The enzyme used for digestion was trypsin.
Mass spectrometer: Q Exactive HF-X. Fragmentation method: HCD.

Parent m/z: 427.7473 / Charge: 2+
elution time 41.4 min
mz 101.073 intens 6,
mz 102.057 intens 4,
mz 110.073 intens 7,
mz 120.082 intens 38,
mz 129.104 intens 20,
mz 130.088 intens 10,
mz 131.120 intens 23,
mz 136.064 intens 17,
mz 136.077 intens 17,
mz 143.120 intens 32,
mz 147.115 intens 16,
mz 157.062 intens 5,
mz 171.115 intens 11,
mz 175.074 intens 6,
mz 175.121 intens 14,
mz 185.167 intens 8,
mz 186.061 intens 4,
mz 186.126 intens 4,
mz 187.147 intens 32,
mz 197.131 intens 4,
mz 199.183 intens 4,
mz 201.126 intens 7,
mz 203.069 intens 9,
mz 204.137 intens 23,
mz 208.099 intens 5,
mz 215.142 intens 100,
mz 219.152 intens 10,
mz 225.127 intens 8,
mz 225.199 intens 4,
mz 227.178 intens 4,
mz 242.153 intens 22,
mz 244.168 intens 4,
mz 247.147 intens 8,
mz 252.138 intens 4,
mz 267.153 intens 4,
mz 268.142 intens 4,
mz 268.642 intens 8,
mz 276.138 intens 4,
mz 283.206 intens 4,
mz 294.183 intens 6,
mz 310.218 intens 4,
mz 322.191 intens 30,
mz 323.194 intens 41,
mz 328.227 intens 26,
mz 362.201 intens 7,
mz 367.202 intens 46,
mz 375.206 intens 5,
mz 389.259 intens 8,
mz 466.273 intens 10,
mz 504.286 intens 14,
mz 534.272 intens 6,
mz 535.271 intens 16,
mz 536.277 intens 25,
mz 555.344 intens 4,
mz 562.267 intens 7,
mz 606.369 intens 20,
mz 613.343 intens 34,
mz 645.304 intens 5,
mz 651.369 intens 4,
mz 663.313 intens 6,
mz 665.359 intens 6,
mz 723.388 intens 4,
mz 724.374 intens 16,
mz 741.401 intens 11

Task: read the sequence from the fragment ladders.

With m/z 427.7473 and charge 2+, the precursor has a neutral mass of 853.480 Da.

The y ladder begins at 19.018 (water plus a proton) and is read from the C-terminus:
y1 147.115: +128.097 = K
y2 204.137: +57.022 = G
y3 367.202: +163.065 = Y
y4 466.273: +99.071 = V
y5 613.343: +147.070 = F
y6 741.401: +128.058 = Q
Intact peptide (MH+) less the final y ion: 113.09 = L/I

Match = IQFVYGK, mass (calc.) = 853.470 Da. Caveat: nothing in these steps tells L from I.

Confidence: 99%
Fragment matches:
  101.073 Imm-Q
  120.082 Imm-F
  129.104 y1-H2O
  130.088 y1-NH3
  136.077 Imm-Y
  147.115 y1
  186.126 y2-H2O
  204.137 y2
  225.127 b2-NH3
  242.153 b2
  367.202 y3
  375.206 int QFV
  466.273 y4
  613.343 y5
  724.374 y6-NH3
  741.401 y6